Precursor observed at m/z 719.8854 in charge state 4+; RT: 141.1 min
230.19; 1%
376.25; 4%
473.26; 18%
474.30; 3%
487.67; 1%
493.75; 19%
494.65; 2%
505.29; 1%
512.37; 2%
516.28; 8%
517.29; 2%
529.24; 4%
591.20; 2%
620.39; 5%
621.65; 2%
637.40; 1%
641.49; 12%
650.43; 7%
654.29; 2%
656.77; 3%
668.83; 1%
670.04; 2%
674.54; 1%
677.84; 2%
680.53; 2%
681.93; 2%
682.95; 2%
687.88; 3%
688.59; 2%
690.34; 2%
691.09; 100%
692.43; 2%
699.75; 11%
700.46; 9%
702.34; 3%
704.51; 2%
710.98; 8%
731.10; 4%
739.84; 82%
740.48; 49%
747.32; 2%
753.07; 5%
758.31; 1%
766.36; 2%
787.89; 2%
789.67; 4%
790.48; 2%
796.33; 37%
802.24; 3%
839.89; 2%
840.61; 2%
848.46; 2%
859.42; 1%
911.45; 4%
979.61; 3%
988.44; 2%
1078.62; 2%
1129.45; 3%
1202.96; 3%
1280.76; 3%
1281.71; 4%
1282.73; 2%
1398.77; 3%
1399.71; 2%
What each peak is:
376.25 y1
473.26 y2
474.30 y2 M+1
516.28 b3
517.29 b3 M+1
620.39 y3
641.49 b10-H2O^2
650.43 b10^2
691.09 b11-H2O^2
692.43 b5-H2O
699.75 b11^2
739.84 y9^2 or b12-H2O^2
789.67 y10^2
1398.77 b11
1399.71 b11 M+1
Match: [TMT6plex]-NTAPPTEEETVPGK[TMT6plex]DMTFPK[TMT6plex]
Confidence: strong, 90%
Modifications: a TMT 6/10/11-plex tag on the N-terminus, a TMT 6/10/11-plex tag on K14 and a TMT 6/10/11-plex tag on K20; Monoisotopic mass: 2875.5246 Da; Error: -4.2 ppm; Bonds covered: 6 of 19; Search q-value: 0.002; Taxon: Rattus norvegicus; Measured neutral mass: 2875.512 Da; Residues whose order the peaks leave open: N1-A3, P4-T10, P12-T17

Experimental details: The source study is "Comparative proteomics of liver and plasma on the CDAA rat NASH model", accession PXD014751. The biological material was derived from Rattus norvegicus. Sample conditions: strain: Han Wistar (RjHan:WI); time: 12 weeks on diet; diet: CDAA and CSAA animals mixed in one TMT plex. The proteins were cleaved with trypsin. The peptide ions were fragmented by CID; the mass spectrometer was Orbitrap Fusion Lumos. Expect fragment mass errors of up to 0.5 m/z.